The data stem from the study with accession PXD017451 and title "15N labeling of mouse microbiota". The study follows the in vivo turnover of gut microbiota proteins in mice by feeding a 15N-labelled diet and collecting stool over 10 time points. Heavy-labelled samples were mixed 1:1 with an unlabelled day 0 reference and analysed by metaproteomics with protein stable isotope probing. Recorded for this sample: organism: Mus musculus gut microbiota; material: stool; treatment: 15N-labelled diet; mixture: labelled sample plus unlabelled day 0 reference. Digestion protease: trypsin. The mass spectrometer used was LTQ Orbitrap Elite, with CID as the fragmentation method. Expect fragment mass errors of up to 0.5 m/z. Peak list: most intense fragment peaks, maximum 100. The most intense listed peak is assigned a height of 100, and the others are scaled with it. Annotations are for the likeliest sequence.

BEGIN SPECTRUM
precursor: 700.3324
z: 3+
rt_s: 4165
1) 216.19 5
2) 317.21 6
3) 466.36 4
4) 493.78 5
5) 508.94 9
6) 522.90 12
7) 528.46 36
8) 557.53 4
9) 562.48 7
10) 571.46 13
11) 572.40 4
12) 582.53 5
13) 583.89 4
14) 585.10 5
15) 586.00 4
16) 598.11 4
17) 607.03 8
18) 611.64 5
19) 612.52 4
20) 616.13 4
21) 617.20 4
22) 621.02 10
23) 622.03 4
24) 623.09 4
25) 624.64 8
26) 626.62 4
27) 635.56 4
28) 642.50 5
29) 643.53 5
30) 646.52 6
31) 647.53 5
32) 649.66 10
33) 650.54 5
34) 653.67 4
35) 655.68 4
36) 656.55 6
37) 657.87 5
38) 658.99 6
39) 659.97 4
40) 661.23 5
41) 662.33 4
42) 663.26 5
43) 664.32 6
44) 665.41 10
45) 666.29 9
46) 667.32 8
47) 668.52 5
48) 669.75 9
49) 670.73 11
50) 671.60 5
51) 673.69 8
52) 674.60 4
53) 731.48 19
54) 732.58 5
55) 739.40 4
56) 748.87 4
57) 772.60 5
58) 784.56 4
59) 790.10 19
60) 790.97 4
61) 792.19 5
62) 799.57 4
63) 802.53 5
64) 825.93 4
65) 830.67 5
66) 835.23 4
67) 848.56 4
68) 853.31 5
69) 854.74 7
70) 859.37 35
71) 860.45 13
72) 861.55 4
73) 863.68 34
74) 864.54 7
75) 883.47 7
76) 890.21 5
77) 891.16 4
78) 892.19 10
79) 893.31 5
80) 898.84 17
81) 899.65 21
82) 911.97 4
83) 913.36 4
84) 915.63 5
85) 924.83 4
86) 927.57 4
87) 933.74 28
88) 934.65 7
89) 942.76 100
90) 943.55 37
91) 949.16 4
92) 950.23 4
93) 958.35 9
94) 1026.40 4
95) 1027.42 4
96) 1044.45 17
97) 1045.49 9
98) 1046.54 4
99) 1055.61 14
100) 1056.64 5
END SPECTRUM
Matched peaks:
317.21 y3
731.48 y7
802.53 y8
859.37 y9
958.35 y10
1055.61 y11
528.46 y11^2
670.73 y14^2
790.10 y16^2
863.68 y17^2
898.84 y18^2
942.76 y19^2
216.19 b2
1044.45 b10
522.90 b10^2
571.46 b11^2
621.02 b12^2
649.66 b13^2
892.19 b18^2
732.58 y7 13C
860.45 y9 13C
1045.49 b10 13C
1056.64 y11 13C
Ranking:
1. SQSAFSEDGLPVGAGLEDLGK and a sodium ion in place of a proton (+21.982 Da), position not fixed by the fragments	fairly high
Precursor neutral mass: 2097.975 Da